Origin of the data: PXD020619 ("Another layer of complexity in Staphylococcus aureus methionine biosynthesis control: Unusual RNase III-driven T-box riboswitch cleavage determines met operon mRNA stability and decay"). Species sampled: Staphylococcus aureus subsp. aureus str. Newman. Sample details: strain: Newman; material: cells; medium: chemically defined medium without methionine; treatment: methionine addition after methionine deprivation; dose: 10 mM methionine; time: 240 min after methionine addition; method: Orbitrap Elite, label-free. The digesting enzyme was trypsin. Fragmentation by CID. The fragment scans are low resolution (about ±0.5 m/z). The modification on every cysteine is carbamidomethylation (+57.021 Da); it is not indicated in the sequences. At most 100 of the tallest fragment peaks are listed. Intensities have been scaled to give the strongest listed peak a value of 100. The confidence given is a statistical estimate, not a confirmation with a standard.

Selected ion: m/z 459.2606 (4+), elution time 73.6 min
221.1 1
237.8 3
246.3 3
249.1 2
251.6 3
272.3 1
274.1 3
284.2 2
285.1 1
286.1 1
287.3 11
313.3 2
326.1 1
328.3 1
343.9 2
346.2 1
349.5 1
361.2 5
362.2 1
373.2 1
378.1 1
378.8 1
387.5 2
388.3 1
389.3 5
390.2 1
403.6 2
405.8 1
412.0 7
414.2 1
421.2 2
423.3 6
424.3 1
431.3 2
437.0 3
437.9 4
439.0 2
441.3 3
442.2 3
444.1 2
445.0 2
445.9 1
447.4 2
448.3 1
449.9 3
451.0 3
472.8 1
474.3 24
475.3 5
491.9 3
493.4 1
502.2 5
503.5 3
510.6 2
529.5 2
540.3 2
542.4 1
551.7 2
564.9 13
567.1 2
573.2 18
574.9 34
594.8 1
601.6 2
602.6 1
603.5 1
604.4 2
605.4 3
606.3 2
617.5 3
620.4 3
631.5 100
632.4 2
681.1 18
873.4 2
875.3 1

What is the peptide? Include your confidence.
DTSLRVPHGAGGIVLDVK
Probability: 99%
Alternatives: -

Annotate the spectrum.
631.5 -> y(13)++ or b(13)++, 574.9 -> b(12)++, 474.3 -> y(4), 681.1 -> b(14)++, 573.2 -> b(5) or y(5), 287.3 -> b(5)++ or y(5)++, 475.3 -> y(4) 13C, 361.2 -> y(3), 246.3 -> y(2), 362.2 -> y(3) 13C

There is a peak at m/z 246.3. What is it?
That peak, m/z 246.3, is y(2): the last 2 residues (VK), charge 1+.

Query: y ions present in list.
y2, y3 and y4.